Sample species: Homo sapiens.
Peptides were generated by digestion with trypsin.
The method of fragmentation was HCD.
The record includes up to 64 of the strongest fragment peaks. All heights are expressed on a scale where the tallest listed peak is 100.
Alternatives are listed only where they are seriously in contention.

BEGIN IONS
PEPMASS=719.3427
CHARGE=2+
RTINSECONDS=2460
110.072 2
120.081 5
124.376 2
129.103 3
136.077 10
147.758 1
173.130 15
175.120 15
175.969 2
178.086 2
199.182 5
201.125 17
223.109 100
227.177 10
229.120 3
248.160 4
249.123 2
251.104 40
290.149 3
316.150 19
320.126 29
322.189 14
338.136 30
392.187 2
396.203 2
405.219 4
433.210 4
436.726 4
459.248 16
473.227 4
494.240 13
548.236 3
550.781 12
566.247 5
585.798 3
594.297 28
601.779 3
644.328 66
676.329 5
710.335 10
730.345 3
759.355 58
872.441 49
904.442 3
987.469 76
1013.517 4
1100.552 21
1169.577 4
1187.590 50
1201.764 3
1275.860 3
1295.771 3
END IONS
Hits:
1. SYSLDLDGQHFR	secure, 99%
Formula: C63H92N18O21
Monoisotopic mass: 1436.6684 Da
Matched intensity: 90%
Protein match: Synaptotagmin-like protein 5 (SYTL5, Q8TDW5)
Residues: 209-220
Ion assignments:
* 110.072 = immonium H
* 120.081 = immonium F
* 136.077 = immonium Y
* 173.130 = internal-SL-CO
* 175.120 = y(1)
* 201.125 = internal-SL
* 223.109 = a(2)
* 229.120 = internal-LD
* 251.104 = b(2)
* 316.150 = internal-SLD
* 320.126 = b(3)-H2O
* 322.189 = y(2)
* 338.136 = b(3)
* 433.210 = b(4)-H2O
* 436.726 = y(7) 2+
* 459.248 = y(3)
* 494.240 = y(8) 2+
* 548.236 = b(5)-H2O
* 550.781 = y(9) 2+
* 566.247 = b(5)
* 594.297 = y(10) 2+
* 644.328 = y(5)
* 710.335 = precursor-H2O 2+
* 759.355 = y(6)
* 872.441 = y(7)
* 987.469 = y(8)
* 1100.552 = y(9)
* 1169.577 = y(10)-H2O
* 1187.590 = y(10)